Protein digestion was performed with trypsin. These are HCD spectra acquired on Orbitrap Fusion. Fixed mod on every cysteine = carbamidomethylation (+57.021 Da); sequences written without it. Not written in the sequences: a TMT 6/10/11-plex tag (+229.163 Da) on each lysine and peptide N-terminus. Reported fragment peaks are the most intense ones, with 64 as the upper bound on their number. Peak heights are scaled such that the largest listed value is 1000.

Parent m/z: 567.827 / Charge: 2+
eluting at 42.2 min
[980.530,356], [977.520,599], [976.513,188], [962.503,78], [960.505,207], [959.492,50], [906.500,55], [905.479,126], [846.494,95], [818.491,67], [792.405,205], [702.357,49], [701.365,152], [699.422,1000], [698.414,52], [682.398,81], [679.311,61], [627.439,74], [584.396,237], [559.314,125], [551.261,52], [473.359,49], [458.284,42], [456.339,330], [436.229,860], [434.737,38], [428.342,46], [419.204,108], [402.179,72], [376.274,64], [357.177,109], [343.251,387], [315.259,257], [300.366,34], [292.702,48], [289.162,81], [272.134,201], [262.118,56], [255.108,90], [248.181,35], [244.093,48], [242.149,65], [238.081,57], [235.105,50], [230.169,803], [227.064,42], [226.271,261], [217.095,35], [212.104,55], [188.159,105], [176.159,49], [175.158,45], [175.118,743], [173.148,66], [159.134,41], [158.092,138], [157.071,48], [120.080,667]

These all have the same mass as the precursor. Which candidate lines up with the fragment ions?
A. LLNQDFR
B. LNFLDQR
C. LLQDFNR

Candidate C, LLQDFNR.

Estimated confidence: 0.99
Annotation:
mz,ion
120.080,imm. F
158.092,y1-NH3
175.118,y1
230.169,whole tag
242.149,int LQ
244.093,int QD
262.118,int FN
272.134,y2-NH3
289.162,y2
315.259,a1
343.251,b1
357.177,int LQD
419.204,y3-NH3
428.342,a2
436.229,y3
456.339,b2
551.261,y4
559.314,precursor-NH3 2+
584.396,b3
679.311,y5
682.398,b4-NH3
699.422,b4
792.405,y6
818.491,a5
846.494,b5